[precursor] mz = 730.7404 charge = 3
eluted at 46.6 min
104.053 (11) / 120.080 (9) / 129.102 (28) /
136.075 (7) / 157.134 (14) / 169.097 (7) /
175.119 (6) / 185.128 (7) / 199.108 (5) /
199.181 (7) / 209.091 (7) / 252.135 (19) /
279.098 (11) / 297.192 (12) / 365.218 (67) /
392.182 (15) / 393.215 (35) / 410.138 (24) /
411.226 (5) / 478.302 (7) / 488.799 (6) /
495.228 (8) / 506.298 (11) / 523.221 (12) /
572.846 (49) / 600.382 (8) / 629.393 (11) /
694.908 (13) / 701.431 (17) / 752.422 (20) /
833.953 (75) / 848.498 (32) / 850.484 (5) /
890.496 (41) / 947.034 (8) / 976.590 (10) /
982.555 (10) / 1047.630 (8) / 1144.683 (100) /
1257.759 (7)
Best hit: EPALIYDMLPAKFTALQLR (confidence 99%)
Mods: none
Calculated mass: 2189.1918 Da
Mass error: +3.4 ppm
Matched intensity: 81%
Bonds covered: 14 of 18
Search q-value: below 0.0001
Stretches of unproven order: E1-P2, A15-L18
Fragment annotation: y(10)+ 1144.683, y(14)++ 833.953, y(10)++ 572.846, y(15)++ 890.496, b(4)-H2O+ 393.215, y(7)+ 848.498, int. YDM 410.138, y(13)++ 752.422, y(6)+ 701.431, int. IYD 392.182, int. AL-CO 157.134, y(12)++ 694.908, int. PAK 297.192, int. IYDM 523.221, imm M 104.053, y(11)++ 629.393, b(5)-H2O+ 506.298, int. YD 279.098, y(17)++ 982.555, y(8)+ 976.590, imm F 120.080, y(16)++ 947.034, y(9)+ 1047.630, y(5)+ 600.382, imm Y 136.075, int. AL 185.128, int. PA 169.097, b(2)-H2O+ 209.091, y(11)+ 1257.759, y(1)+ 175.119, y(8)++ 488.799, b(4)+ 411.226, a(2)+ 199.108

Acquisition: In terms of species, the sample is from Akkermansia muciniphila ATCC BAA-835. The sample: strain: MucT (ATCC BAA-835); material: cells; medium: basal medium; treatment: vehicle control; time: 12 h. Proteins were subjected to digestion with trypsin. Fragmentation by HCD; spectra measured on Orbitrap Exploris 480.